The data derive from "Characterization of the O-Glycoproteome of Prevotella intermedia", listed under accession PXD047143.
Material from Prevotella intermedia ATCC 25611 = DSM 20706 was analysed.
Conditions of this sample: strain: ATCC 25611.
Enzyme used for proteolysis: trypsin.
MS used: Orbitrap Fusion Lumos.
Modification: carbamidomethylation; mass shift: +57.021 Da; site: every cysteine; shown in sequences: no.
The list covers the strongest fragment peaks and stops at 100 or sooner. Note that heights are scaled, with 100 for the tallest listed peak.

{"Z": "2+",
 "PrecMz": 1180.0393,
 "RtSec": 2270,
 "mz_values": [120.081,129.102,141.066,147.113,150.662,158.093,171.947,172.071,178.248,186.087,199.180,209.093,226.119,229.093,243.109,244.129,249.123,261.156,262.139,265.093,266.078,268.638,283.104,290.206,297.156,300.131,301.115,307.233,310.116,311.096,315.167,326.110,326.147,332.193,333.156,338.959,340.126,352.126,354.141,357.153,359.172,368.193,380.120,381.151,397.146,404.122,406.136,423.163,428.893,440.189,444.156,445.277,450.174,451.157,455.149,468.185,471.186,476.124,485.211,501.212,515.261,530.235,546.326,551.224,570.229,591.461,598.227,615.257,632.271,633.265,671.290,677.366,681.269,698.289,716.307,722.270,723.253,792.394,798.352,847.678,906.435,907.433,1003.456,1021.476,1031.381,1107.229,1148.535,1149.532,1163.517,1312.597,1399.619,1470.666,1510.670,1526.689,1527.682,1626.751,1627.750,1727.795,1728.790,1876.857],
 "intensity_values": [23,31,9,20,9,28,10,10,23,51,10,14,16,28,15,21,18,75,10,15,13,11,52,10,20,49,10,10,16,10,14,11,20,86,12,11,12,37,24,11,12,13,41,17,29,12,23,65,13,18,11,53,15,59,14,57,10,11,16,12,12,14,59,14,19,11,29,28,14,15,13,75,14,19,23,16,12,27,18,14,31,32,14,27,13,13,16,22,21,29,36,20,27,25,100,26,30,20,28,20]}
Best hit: NANGGAFTVGASYQN[Deamidated]NDMTIANK
How sure: medium
Could also be: NANGGAFTVGASYQNN[Deamidated]DMTIANK, very low; NANGGAFTVGASYQ[Deamidated]NNDMTIANK, very low
Neutral mass: 2358.064 Da
Fragment ions for the first candidate: y1 (147.113) | y2 (261.156) | y3 (332.193) | y4 (445.277) | y5 (546.326) | y6 (677.366) | y7 (792.394) | y8 (906.435) | y10 (1149.532) | y11 (1312.597) | y12 (1399.619) | y13 (1470.666) | y14 (1527.682) | y15 (1626.751) | y16 (1727.795) | b2 (186.087) | b3 (300.131) | b4 (357.153) | b6 (485.211) | y1-H2O (129.102) | y2-NH3 (244.129) | y3-NH3 (315.167) | y9-H2O (1003.456) | b3-NH3 (283.104) | b4-NH3 (340.126) | b5-NH3 (397.146) | b6-NH3 (468.185) | b7-NH3 (615.257) | b8-NH3 (716.307) | a2 (158.093) | int(NG) (172.071) | int(NGG) (229.093) | int(ANG) (243.109) | int(FT) (249.123) | int(GGAF) (333.156) | immonium F (120.081) | y8 iso1 (907.433) | y15 iso1 (1627.750) | y16 iso1 (1728.790)